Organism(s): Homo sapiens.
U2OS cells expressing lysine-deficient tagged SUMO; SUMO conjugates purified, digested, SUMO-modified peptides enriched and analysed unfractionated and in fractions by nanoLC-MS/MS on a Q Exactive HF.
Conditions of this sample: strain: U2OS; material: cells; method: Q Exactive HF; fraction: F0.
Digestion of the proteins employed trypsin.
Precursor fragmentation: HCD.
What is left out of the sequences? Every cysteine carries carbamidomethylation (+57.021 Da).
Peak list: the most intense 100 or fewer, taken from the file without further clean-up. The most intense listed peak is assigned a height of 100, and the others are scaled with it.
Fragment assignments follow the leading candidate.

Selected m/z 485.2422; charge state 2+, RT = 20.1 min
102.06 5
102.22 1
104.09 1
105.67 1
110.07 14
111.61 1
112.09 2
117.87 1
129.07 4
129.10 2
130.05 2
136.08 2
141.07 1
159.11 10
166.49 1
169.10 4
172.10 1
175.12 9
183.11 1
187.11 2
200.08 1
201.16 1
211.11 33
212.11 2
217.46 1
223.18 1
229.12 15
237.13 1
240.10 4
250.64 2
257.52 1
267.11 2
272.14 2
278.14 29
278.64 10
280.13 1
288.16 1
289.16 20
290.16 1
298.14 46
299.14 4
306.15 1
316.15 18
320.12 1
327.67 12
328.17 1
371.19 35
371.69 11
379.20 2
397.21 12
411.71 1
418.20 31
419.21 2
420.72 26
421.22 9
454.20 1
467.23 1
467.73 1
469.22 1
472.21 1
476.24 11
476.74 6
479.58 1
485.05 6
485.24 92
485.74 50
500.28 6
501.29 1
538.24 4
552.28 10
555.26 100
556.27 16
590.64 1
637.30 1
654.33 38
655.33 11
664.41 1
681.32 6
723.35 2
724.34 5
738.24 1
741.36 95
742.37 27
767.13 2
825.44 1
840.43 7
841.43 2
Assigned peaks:
* 175.12 = y1
* 289.16 = y2
* 418.20 = y3
* 555.26 = y4
* 278.14 = y4^2
* 654.33 = y5
* 327.67 = y5^2
* 741.36 = y6
* 371.19 = y6^2
* 840.43 = y7
* 420.72 = y7^2
* 130.05 = b1
* 229.12 = b2
* 316.15 = b3
* 552.28 = b5
* 681.32 = b6
* 272.14 = y2-NH3
* 538.24 = y4-NH3
* 637.30 = y5-NH3
* 723.35 = y6-H2O
* 724.34 = y6-NH3
* 411.71 = y7-H2O^2
* 211.11 = b2-H2O
* 298.14 = b3-H2O
* 397.21 = b4-H2O
* 102.06 = a1
* 288.16 = a3
* 476.24 = parent-H2O^2
* 485.24 = parent^2
* 159.11 = int(VS-CO)
* 169.10 = int(VS-H2O)
* 187.11 = int(VS)
* 237.13 = int(VH)
* 267.11 = int(HE)
* 110.07 = imm(H)
* 112.09 = imm(R-NH3)
* 212.11 = b2-H2O 13C
* 278.64 = y4^2 13C
* 290.16 = y2 13C
* 299.14 = b3-H2O 13C
* 328.17 = y5^2 13C
* 371.69 = y6^2 13C
* 419.21 = y3 13C
* 421.22 = y7^2 13C
* 476.74 = parent-H2O^2 13C
* 485.74 = parent^2 13C
* 556.27 = y4 13C
* 655.33 = y5 13C
* 742.37 = y6 13C
* 841.43 = y7 13C
Best candidate: (ac)-SVSVHENR
Estimated probability: 99%
PTMs: acetylation on the N-terminus; Chemical formula: C39H64N14O15; Calculated monoisotopic mass: 968.4676 Da; Mass error: +2.4 ppm; Explained intensity: 93%; Bond coverage: 7 of 7; Taxon: Homo sapiens; Neutral mass: 968.470 Da; Order not fixed by the main ion series: none